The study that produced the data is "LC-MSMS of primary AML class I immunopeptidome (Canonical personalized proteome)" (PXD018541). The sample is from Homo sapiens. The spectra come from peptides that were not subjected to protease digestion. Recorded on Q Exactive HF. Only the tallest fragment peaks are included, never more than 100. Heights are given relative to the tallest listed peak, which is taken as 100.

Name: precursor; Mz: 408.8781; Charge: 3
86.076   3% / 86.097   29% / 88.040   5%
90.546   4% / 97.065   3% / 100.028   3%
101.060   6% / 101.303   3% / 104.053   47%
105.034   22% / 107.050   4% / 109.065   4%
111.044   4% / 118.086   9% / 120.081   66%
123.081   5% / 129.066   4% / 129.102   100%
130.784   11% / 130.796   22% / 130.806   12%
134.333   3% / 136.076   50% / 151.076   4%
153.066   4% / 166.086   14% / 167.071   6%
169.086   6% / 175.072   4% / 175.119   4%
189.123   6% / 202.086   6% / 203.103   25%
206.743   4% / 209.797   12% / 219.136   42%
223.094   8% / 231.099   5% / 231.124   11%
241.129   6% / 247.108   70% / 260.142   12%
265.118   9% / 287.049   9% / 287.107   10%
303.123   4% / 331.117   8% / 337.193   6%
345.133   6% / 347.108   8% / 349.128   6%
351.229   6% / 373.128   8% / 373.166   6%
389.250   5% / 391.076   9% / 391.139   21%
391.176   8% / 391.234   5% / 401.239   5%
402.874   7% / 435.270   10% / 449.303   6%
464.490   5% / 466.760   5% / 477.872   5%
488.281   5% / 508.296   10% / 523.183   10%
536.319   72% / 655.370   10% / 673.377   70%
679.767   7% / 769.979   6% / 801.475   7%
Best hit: EYMKHTRLF
Conf.: 99%
Calculated mass: 1223.6121 Da
Mass error: +0.3 ppm
Explained intensity: 40%
Bond coverage: 6 of 8
Species: Homo sapiens
Measured neutral mass: 1223.612 Da
Peak labels:
86.097	immonium L/I
104.053	immonium M
120.081	immonium F
136.076	immonium Y
166.086	y1
265.118	a2
337.193	y5(2+)
401.239	y6(2+)
402.874	parent-H2O(3+)
435.270	y3
466.760	y7(2+)
508.296	internal HTRL
536.319	y4
655.370	y5-H2O
673.377	y5
801.475	y6